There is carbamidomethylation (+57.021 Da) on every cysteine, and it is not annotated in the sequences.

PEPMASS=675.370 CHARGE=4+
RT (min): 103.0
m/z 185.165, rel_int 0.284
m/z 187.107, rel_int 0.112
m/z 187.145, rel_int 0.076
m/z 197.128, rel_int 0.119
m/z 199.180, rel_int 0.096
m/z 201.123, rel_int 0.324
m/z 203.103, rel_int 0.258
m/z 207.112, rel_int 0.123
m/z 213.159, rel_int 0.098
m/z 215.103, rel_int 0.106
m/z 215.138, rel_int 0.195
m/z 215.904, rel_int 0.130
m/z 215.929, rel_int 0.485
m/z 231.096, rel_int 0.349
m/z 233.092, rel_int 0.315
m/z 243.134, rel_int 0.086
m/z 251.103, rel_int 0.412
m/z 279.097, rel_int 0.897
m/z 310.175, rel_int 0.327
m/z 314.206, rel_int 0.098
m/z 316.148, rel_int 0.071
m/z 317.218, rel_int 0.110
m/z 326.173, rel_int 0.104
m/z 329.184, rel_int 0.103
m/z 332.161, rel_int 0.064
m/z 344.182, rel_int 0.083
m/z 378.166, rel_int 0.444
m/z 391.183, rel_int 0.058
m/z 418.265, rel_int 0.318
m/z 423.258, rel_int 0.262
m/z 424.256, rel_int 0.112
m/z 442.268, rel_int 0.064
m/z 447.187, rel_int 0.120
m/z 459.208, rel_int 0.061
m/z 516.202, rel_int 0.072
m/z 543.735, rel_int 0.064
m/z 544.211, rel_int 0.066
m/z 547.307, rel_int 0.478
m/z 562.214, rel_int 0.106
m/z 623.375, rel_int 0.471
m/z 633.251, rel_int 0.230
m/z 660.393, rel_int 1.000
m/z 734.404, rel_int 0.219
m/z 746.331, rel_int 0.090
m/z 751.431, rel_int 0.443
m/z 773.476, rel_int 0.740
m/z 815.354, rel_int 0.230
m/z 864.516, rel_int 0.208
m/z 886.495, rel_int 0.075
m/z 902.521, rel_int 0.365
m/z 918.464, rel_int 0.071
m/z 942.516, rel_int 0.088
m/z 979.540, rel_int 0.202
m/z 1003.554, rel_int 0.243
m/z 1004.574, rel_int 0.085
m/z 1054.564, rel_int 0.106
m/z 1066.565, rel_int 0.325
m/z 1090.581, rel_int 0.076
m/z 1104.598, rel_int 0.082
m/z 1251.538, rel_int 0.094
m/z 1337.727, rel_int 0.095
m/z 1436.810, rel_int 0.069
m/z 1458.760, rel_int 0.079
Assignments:
* 310.175 = y(2) +YK
* 423.258 = y(3) +L
* 623.375 = y(5) +SI
* 751.431 = y(6) +Q
* 864.516 = y(7) +L
* 979.540 = y(8) +D
* 1066.565 = y(9) +S
* 1337.727 = y(12) +ASI
* 1436.810 = y(13) +V
* 1104.598 = y(20)++
* 279.097 = b(2) +YD
* 378.166 = b(3) +V
* 734.404 = y(6)-NH3
* 251.103 = a(2)
* 314.206 = int VIT
* 316.148 = int ISD
* 344.182 = int ITE
* 442.268 = int LQSI
* 459.208 = int TEID
Leading candidate: YDVITEIDGKKVASISDLQSILYK, probability 99%
Monoisotopic mass: 2697.4477 Da
Share of listed intensity explained: 36%
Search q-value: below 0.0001
Protein match: Trypsin-like peptidase domain-containing protein (IGS65_007600, A0AAX1K1I7)
Precursor neutral mass: 2697.451 Da
Order taken from the database: Y1-D2, T5-K11, A13-I15, S20-I21, Y23-K24
Likely also present: APSFDDLSTSTEILETGIK, 3+, precursor 675.34. Ions: y(3) 317.218, y(4) 418.265, y(5) 547.307, b(6) 633.251, y(6) 660.393, b(7) 746.331, y(7) 773.476, y(8) 902.521, b(12) 1251.538

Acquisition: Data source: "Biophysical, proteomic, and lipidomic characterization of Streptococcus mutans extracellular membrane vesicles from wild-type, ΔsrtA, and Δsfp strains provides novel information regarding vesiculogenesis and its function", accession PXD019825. Sample organism: Streptococcus mutans serotype C. Protein digestion was performed with trypsin. Mass spectrometer: Q Exactive HF.